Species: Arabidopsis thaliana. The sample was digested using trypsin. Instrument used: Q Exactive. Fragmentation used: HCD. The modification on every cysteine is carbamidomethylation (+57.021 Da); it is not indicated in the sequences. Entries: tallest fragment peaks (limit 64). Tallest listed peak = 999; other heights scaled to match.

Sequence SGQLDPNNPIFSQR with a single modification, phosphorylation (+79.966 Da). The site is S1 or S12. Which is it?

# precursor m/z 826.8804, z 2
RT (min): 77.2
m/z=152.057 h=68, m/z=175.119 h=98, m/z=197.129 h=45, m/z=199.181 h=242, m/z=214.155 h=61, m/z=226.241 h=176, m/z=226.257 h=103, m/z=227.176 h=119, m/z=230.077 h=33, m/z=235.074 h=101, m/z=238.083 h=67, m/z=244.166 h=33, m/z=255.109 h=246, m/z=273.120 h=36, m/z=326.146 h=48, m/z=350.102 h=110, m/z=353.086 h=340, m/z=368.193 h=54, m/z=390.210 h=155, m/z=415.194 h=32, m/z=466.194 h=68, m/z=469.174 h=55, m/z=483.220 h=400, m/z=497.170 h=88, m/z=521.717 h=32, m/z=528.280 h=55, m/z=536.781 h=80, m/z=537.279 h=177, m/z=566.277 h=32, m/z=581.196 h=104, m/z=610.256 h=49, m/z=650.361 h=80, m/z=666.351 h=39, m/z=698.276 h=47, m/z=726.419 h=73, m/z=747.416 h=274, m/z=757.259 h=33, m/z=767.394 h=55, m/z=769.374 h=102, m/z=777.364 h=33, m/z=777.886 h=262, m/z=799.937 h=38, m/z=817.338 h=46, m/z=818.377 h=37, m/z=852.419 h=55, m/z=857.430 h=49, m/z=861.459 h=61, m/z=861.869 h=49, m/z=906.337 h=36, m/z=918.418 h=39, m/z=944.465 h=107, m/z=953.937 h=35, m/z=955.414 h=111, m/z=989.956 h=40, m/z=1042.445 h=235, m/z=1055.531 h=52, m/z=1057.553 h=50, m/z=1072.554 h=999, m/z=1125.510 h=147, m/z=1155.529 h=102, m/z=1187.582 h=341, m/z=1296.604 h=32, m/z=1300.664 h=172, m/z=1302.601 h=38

The modification sits at S1, so the peptide is S[Phospho]GQLDPNNPIFSQR. What is seen for b_3 at 353.086, y_9 at 1072.554 and y_10 at 1187.582 fits S1 and does not fit S12.

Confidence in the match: 99%
Fragment annotation: y_1 (175.119) | y_3 (390.210) | y_4 (537.279) | y_5 (650.361) | y_6 (747.416) | y_7 (861.459) | y_9 (1072.554) | y_9 2+ (536.781) | y_10 (1187.582) | y_11 (1300.664) | b_3 (353.086) | b_5 (581.196) | b_8 (906.337) | y_9-NH3 (1055.531) | b_3-H3PO4 (255.109) | b_4-H3PO4 (368.193) | b_5-H3PO4 (483.220) | prec-H3PO4 2+ (777.886) | int(PNN) (326.146)